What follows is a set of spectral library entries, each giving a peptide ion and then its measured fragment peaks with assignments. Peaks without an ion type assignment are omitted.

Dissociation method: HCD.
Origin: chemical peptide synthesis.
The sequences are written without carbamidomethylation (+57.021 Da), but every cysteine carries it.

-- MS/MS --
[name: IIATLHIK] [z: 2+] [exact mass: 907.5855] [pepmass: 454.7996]
│ MZ │ Rel. Int. │ Ion │
│ 147.113 │ 11 │ y1 │
│ 157.133 │ 9 │ int(IA-28) │
│ 185.128 │ 4 │ int(IA) │
│ 199.180 │ 59 │ a2 │
│ 227.175 │ 39 │ b2 │
│ 298.212 │ 3 │ b3 │
│ 341.714 │ 3 │ y6^2 │
│ 397.254 │ 2 │ y3 │
│ 398.259 │ 6 │ y7^2 │
│ 445.792 │ 4 │ precursor-18^2 │
│ 510.336 │ 2 │ y4 │
│ 611.386 │ 8 │ y5 │
│ 682.424 │ 100 │ y6 │
│ 795.512 │ 11 │ y7 │
Estimated confidence: 0.99

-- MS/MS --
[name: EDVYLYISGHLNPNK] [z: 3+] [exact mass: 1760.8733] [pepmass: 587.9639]
│ MZ │ Rel. Int. │ Ion │
│ 110.071 │ 8 │ H immonium │
│ 129.102 │ 11 │ y1-18 │
│ 136.075 │ 100 │ Y immonium │
│ 147.112 │ 6 │ y1 │
│ 217.081 │ 9 │ a2 │
│ 227.065 │ 16 │ b2-18 │
│ 245.076 │ 33 │ b2 │
│ 249.159 │ 78 │ int(YL-28) │
│ 277.153 │ 39 │ int(YL) │
│ 326.134 │ 7 │ b3-18 │
│ 344.144 │ 8 │ b3 │
│ 358.207 │ 21 │ y3 │
│ 422.216 │ 6 │ int(GHLN) │
│ 433.728 │ 16 │ y8^2 │
│ 472.249 │ 8 │ y4 │
│ 489.196 │ 11 │ b4-18 │
│ 490.269 │ 21 │ y9^2 │
│ 571.797 │ 31 │ y10^2 │
│ 585.334 │ 6 │ y5 │
│ 628.335 │ 17 │ y11^2 │
│ 709.878 │ 6 │ y12^2 │
│ 779.415 │ 12 │ y7 │
│ 849.420 │ 7 │ y8-17 │
│ 866.445 │ 45 │ y8 │
│ 979.529 │ 22 │ y9 │
│ 1142.600 │ 14 │ y10 │
Estimated confidence: 0.99

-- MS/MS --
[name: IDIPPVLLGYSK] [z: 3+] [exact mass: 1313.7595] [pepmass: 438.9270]
│ MZ │ Rel. Int. │ Ion │
│ 229.118 │ 9 │ b2 │
│ 284.161 │ 25 │ y5^2 │
│ 294.181 │ 12 │ int(PPV) │
│ 326.172 │ 20 │ int(DIP) │
│ 340.703 │ 15 │ y6^2 │
│ 379.196 │ 9 │ y3-18 │
│ 397.207 │ 8 │ y3 │
│ 421.209 │ 76 │ int(LGYS) │
│ 436.218 │ 26 │ y4-18 │
│ 454.230 │ 100 │ y4 │
│ 487.289 │ 23 │ y9^2 │
│ 536.307 │ 28 │ b5 │
│ 549.305 │ 19 │ y5-18 │
│ 567.312 │ 57 │ y5 │
│ 635.375 │ 62 │ b6 │
│ 680.399 │ 50 │ y6 │
│ 720.460 │ 8 │ a7 │
│ 748.456 │ 50 │ b7 │
Estimated confidence: 0.99